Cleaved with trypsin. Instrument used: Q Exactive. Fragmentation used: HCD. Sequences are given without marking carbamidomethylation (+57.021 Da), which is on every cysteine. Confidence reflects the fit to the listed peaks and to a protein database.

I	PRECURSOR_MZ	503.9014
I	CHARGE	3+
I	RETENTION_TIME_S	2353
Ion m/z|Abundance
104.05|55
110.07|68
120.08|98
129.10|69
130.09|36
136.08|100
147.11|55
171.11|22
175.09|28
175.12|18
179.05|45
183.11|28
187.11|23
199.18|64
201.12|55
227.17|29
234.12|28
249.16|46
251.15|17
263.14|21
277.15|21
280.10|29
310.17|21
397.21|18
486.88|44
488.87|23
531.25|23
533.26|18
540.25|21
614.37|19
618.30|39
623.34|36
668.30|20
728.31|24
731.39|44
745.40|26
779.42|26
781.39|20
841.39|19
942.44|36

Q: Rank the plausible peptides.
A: MADLHTLSEDSYK [high, 99%]

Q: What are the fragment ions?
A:
104.05,immonium M
110.07,immonium H
129.10,y1-H2O
130.09,y1-NH3
136.08,immonium Y
147.11,y1
175.09,a2
310.17,y2
397.21,y3
540.25,y9++
728.31,y6
841.39,y7
942.44,y8

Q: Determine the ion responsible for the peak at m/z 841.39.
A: The peak at m/z 841.39 is assigned to y7, which represents the last 7 residues (LSEDSYK), charge 1+.

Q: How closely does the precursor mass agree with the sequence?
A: Expected m/z 503.9012; deviation +0.4 ppm.

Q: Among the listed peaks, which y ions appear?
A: y1, y2, y3, y6, y7, y8 and y9.

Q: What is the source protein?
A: 14-3-3 protein sigma (SFN, P31947), residues 202 to 214.